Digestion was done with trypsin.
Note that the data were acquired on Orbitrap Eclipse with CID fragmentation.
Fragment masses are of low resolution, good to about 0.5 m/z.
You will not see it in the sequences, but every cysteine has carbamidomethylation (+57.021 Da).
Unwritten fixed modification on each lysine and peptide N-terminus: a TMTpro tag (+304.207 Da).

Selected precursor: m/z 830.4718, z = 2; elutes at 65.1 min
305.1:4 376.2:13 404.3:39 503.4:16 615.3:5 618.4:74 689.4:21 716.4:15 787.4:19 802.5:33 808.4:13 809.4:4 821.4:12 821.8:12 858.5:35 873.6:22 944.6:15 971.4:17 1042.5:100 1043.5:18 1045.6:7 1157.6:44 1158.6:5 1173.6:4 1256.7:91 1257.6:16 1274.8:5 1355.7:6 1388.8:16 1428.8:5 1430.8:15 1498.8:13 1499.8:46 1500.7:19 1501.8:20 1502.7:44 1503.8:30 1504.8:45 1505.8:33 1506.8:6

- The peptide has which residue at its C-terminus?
  The residue is arginine (R).

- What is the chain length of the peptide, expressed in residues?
  13 amino acid residues.

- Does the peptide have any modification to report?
  Negative.

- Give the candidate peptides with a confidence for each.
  {"VVDAIAATQTNPR": "firm"}

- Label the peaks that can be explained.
  y5 (615.3); y6 (716.4); y7 (787.4); y8 (858.5); y9 (971.4); y10 (1042.5); y11 (1157.6); y12 (1256.7); b1 (404.3); b2 (503.4); b3 (618.4); b4 (689.4); b5 (802.5); b6 (873.6); b7 (944.6); b8 (1045.6); b9 (1173.6); b10 (1274.8); b11 (1388.8); a1 (376.2); p-H2O++ (821.8); y10 isotope (1043.5); y11 isotope (1158.6); y12 isotope (1257.6)

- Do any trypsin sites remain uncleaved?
  Missed cleavages: none.

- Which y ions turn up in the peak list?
  y5, y6, y7, y8, y9, y10, y11 and y12.

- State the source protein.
  Peptidyl-prolyl cis-trans isomerase (KY5_4089, A0A291QC88), residues 145 to 157.